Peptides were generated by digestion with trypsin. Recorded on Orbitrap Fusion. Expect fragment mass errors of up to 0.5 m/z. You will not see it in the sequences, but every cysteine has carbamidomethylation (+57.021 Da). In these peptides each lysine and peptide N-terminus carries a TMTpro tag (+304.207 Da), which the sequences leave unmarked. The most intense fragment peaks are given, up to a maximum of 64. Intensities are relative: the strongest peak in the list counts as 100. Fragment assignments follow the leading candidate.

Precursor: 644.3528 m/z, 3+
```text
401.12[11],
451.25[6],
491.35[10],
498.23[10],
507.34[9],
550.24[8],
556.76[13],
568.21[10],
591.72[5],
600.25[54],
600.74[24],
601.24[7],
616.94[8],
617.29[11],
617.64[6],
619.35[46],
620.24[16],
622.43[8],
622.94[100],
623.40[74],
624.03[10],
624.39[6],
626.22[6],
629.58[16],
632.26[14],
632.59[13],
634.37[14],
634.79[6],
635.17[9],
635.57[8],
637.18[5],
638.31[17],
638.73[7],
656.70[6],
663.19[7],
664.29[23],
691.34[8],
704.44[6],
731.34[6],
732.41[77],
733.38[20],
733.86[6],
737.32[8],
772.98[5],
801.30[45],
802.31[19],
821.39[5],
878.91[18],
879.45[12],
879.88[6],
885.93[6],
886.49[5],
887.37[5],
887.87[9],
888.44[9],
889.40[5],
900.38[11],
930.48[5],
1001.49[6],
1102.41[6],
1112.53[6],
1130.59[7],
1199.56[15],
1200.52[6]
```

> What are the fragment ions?
491.35 is b2, 507.34 is b7-H2O^2, 550.24 is y4, 556.76 is b8-H2O^2, 600.25 is y10^2, 619.35 is b3, 620.24 is b3+i, 634.37 is b9^2, 638.31 is parent-H2O^3, 664.29 is y5, 691.34 is b10^2, 704.44 is a4, 732.41 is b4, 733.38 is b4+i, 801.30 is y6, 802.31 is y6+i, 821.39 is b12^2, 878.91 is b13^2, 900.38 is y7, 930.48 is b6, 1001.49 is y8, 1102.41 is y9, 1130.59 is b8, 1199.56 is y10, 1200.52 is y10+i

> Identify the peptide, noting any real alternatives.
SVQLPTTVHNIM(ox)DR 0.99

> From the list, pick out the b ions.
b2, b3, b4, b6, b8, b9, b10, b12 and b13.